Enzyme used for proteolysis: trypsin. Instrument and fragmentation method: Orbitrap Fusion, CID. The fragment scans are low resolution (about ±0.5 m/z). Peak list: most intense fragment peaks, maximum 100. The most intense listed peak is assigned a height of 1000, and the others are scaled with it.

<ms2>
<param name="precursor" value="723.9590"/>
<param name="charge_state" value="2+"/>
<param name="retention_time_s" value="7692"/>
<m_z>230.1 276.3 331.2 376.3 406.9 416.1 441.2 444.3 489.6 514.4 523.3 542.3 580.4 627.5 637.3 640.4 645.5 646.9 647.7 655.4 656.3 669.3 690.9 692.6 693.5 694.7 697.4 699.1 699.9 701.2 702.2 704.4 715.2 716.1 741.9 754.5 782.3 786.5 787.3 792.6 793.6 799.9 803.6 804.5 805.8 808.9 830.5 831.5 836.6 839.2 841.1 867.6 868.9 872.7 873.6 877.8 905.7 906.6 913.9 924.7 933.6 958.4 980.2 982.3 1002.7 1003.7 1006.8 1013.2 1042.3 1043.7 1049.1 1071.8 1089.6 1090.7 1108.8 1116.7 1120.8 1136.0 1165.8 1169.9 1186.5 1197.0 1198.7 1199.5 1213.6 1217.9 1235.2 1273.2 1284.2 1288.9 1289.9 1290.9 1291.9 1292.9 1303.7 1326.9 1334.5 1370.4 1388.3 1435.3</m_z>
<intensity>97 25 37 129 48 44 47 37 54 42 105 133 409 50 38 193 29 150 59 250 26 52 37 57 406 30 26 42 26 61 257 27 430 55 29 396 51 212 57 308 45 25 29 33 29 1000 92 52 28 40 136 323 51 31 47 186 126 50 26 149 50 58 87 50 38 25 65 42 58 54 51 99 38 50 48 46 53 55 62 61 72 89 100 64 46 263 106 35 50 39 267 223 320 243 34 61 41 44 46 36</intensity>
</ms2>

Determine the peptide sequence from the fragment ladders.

For the precursor at m/z 723.9590 in charge state 2+, the neutral mass is 1445.903 Da.

From the C-terminus, the y series, with water plus one proton (19.018) as its origin:
y1 376.3: +357.3 = K(+229.16)
y2 523.3: +147.0 = F
y3 580.4: +57.1 = G
y4 693.5: +113.1 = L/I
y5 792.6: +99.1 = V
y6 905.7: +113.1 = L/I
y8 1120.8: +215.1 = perhaps N + T, or Q + S (order unknown)
Beyond the last y ion, up to the whole peptide (MH+): 326.1 = P with the terminal +229.16

b ladder (N-terminus first), start = proton (1.007):
b 542.3: +541.3 = maybe R + R, after taking off the terminal +229.16
b 655.4: +113.1 = L/I
b 754.5: +99.1 = V
b 867.6: +113.1 = L/I
b 924.7: +57.1 = G
b 1071.8: +147.1 = F
Step from the final b ion to the whole peptide (MH+ - H2O): 357.1 = K(+229.16)

Sequence with mass gaps: [+229.1629]-P<gap 215.1>LVLGFK[+229.1629]. L stands for leucine or isoleucine, which have the same mass.

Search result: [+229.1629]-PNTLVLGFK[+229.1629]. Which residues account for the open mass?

NT accounts for the 215.1 gap (calc. 215.091).
Peptide mass: 1445.901 Da (calculated).

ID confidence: 99%
Labelled peaks: y1 376.3; a3 514.4; y2 523.3; b3 542.3; y3 580.4; b4-H2O 637.3; b4 655.4; b4 isotope 656.3; y4 693.5; y4 isotope 694.7; precursor-H2O 2+ 715.2; b5 754.5; y5 792.6; y5 isotope 793.6; b6 867.6; y6 905.7; b7 924.7; a8 1043.7; b8 1071.8; y8 1120.8